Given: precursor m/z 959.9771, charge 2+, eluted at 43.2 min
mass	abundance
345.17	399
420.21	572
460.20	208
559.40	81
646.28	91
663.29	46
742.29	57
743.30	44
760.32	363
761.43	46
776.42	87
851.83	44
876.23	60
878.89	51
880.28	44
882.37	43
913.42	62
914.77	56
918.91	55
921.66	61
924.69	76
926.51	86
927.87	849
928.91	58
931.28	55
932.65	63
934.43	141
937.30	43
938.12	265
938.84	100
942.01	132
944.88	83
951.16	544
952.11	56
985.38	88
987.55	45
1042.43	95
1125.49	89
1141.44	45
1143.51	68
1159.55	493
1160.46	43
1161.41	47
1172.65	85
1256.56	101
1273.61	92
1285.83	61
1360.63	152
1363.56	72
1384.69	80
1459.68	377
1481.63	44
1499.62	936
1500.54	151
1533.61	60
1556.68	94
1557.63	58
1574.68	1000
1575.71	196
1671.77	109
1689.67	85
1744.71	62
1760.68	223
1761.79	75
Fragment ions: y4 at 420.21; y6 +QD at 663.29; y7 +L at 776.42; y9 +GT at 934.43; y11 +PQ at 1159.55; y12 +N at 1273.61; y13 +S at 1360.63; y14 +V at 1459.68; y15 +D at 1574.68; b1 +(tmt)-N(deam) at 345.17; b2 +D at 460.20; b3 +V at 559.40; b4 +S at 646.28; b5 +N at 760.32; b7 +PQ at 985.38; b8 +G at 1042.43; b9 +T at 1143.51; b10 +L at 1256.56; b11 +Q at 1384.69; b12 +D at 1499.62; b13 +G at 1556.68; b15 +TS at 1744.71; y11-H2O at 1141.44; b5-H2O at 742.29; b9-H2O at 1125.49; b12-H2O at 1481.63; precursor-H2O++ at 951.16; b5 13C at 761.43; y11 13C at 1160.46; b12 13C at 1500.54; y15 13C at 1575.71
Potential peptides:
- (tmt)-N(deam)DVSNPQGTLQDGTSR 0.99
Molecular formula: C74[13C]4H128N23[15N]O32 | Theoretical neutral mass: 1917.9231 Da | Error: +8.6 ppm | Cleavages seen: 13 of 15 | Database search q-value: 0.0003 | Organism: Homo sapiens | Precursor neutral mass: 1917.940 Da | Order not fixed by the main ion series: P6-Q7, T14-S15

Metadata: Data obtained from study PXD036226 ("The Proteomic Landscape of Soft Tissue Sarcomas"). Taxonomy: Homo sapiens. Sample details: material: formalin-fixed paraffin-embedded tumour tissue; clinical group: soft tissue sarcoma; mixed: 10 sarcoma patient samples plus pooled reference; fraction: high-pH fraction 04. Cleaved with trypsin. Mass spectrometer: Orbitrap Fusion Lumos. Fragmentation method: CID. The fragment scans are low resolution (about ±0.5 m/z).